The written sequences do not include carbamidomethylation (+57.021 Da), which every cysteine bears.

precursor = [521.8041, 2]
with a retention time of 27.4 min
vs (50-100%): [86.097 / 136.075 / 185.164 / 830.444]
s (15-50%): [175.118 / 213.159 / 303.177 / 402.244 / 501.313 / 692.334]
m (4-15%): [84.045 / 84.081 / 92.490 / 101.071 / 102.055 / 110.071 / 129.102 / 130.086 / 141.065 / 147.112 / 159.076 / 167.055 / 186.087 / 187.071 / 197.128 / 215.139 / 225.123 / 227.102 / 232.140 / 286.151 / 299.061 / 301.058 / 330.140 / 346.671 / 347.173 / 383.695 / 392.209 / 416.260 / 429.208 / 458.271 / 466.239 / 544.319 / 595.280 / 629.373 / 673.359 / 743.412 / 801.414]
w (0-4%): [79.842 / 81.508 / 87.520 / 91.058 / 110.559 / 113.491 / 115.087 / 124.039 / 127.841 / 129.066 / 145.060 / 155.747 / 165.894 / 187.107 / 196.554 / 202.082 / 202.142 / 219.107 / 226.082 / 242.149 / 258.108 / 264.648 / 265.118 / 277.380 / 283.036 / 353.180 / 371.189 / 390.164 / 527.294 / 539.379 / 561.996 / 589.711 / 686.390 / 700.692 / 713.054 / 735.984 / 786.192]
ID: LVSGGQVVAGR
Probability correct: 0.99
Other contenders: none close
Mods: none | Molecular formula: C44H79N15O14 | Precursor mass error: +0.5 ppm | Share of listed intensity explained: 55% | Bonds covered: 9 of 10 | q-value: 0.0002 | Protein match: Adipocyte plasma membrane-associated protein (APMAP, A0A671Y6K2) | Taxon: Sparus aurata | Order not shown by the fragments: L1-V2
Explained peaks: 84.05 -> imm Q-NH3, 86.10 -> imm L/I, 101.07 -> imm Q, 129.07 -> internal-AG, 145.06 -> internal-SG, 175.12 -> y1+, 185.16 -> a2+, 186.09 -> internal-GQ, 187.11 -> internal-VS, 202.08 -> internal-SGG, 213.16 -> b2+, 232.14 -> y2+, 286.15 -> y3-NH3+, 303.18 -> y3+, 330.14 -> internal-SGGQ, 402.24 -> y4+, 501.31 -> y5+, 629.37 -> y6+, 686.39 -> y7+, 743.41 -> y8+, 830.44 -> y9+

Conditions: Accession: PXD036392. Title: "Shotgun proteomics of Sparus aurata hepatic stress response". The analysed material came from Sparus aurata. Peptides were generated by digestion with trypsin. The data come from Q Exactive.